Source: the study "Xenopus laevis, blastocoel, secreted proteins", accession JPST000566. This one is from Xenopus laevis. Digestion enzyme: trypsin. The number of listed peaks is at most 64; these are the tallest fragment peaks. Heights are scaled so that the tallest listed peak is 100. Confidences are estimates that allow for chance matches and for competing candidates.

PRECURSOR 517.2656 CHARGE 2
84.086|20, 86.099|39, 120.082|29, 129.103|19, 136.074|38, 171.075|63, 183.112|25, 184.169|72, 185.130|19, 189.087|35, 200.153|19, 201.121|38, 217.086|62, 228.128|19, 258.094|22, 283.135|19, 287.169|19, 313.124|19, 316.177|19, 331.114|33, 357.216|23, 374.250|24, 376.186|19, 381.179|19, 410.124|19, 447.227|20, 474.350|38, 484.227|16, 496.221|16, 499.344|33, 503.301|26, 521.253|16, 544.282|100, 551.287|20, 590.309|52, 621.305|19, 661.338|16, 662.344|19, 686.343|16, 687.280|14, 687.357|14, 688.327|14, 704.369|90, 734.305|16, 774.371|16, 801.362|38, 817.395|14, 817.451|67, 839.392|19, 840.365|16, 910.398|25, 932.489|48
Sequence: TDLNSENLK (prob. 0.99)
Modified residues: none; Elemental formula: C42H72N12O18; Monoisotopic mass: 1032.5088 Da; Precursor mass error: +7.6 ppm; Intensity explained: 35%
Interpreted peaks:
- 704.369: y6
- 817.451: y7
- 217.086: b2
- 590.309: y5
- 932.489: y8
- 86.099: Imm-L/I
- 189.087: a2
- 503.301: y4
- 374.250: y3
- 357.216: y3-17
- 129.103: y1-18
- 686.343: y6-18
- 774.371: b7
- 687.357: y6-17